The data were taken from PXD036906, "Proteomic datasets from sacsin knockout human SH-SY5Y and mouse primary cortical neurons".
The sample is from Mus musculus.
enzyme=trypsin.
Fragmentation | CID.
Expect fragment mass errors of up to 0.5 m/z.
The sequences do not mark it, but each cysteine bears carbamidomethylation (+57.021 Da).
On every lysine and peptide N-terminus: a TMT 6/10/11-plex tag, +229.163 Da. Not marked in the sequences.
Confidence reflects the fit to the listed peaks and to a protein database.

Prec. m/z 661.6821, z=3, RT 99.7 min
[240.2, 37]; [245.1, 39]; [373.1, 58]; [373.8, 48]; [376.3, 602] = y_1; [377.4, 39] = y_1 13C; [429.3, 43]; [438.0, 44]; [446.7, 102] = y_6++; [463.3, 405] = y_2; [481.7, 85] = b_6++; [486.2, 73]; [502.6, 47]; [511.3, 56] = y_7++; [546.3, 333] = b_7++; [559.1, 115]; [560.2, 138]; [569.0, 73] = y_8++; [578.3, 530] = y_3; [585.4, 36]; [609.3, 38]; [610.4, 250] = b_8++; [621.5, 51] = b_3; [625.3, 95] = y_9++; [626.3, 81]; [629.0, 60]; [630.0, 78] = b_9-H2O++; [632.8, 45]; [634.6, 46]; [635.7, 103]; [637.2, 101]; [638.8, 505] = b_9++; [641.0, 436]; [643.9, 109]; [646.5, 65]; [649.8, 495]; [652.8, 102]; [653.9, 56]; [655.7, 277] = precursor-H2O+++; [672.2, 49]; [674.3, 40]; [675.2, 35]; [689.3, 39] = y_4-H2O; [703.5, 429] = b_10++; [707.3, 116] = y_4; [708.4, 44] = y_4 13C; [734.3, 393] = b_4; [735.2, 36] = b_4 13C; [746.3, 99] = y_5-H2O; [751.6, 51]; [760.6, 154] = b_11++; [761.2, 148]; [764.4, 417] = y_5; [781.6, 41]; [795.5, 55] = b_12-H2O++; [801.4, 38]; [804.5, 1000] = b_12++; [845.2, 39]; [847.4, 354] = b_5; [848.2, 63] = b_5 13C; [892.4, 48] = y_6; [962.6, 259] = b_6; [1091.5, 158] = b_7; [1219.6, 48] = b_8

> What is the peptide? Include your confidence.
{"YDLILDEQGEDSK": "firm, 99%"}

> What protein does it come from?
Peptidyl-prolyl cis-trans isomerase-like 4 (Ppil4, Q9CXG3), residues 363 to 375.